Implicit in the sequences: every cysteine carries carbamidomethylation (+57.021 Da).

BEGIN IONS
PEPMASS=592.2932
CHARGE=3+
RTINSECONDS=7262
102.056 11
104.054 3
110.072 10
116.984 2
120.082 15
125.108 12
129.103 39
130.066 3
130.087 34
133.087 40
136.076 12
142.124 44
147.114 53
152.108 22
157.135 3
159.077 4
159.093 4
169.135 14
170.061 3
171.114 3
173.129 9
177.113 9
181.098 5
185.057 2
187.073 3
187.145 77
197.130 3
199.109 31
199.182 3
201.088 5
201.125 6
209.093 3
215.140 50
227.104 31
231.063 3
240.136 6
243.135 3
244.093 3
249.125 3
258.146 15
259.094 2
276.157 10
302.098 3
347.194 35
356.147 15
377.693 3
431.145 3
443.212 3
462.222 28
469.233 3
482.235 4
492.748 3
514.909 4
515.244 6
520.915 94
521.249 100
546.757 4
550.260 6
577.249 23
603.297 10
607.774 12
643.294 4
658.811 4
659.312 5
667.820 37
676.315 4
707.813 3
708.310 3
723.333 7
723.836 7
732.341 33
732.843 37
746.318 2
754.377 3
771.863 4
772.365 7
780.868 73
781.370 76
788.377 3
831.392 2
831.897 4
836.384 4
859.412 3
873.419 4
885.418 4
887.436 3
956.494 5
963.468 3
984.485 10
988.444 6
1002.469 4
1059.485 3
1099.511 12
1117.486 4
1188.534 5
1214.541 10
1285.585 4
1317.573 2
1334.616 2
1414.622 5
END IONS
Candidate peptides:
1. LTPEEIERMVN(+0.98)DAEK (99%)
PTMs: deamidation on N11
Monoisotopic mass: 1773.8455 Da
Backbone bonds with an ion: 13 of 14
From protein: Endoplasmic reticulum chaperone BiP (HSPA5, P11021)
Position in protein: 533-547
Observed mass: 1773.858 Da
Order not fixed by the main ion series: R8-M9
Assignments: immonium E at 102.06 | immonium M at 104.05 | y1-H2O at 129.10 | y2-NH3²⁺ at 130.07 | y1-NH3 at 130.09 | y1 at 147.11 | a2 at 187.15 | b2-H2O at 197.13 | b2 at 215.14 | y2-H2O at 258.15 | y2 at 276.16 | int. N(+0.98)DA at 302.10 | y3 at 347.19 | int. PEE at 356.15 | int. N(+0.98)DAE at 431.15 | y4 at 462.22 | int. PEEI at 469.23 | y8²⁺ at 482.24 | y13³⁺ at 520.92 | y13³⁺ iso1 at 521.25 | y9²⁺ at 546.76 | y5 at 577.25 | y10²⁺ at 603.30 | y11-H2O²⁺ at 658.81 | y11-NH3²⁺ at 659.31 | y11²⁺ at 667.82 | y6 at 676.32 | y12-H2O²⁺ at 723.33 | y12-H2O²⁺ iso1 at 723.84 | y12²⁺ at 732.34 | y12²⁺ iso1 at 732.84 | int. PEEIER at 754.38 | y13-H2O²⁺ at 771.86 | y13-H2O²⁺ iso1 at 772.37 | y13²⁺ at 780.87 | y13²⁺ iso1 at 781.37 | y14²⁺ at 831.39 | y14²⁺ iso1 at 831.90 | y8 at 963.47

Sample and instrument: Species of origin: Homo sapiens. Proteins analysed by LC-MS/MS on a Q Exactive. The peptides result from digestion with trypsin. Precursors were fragmented using HCD.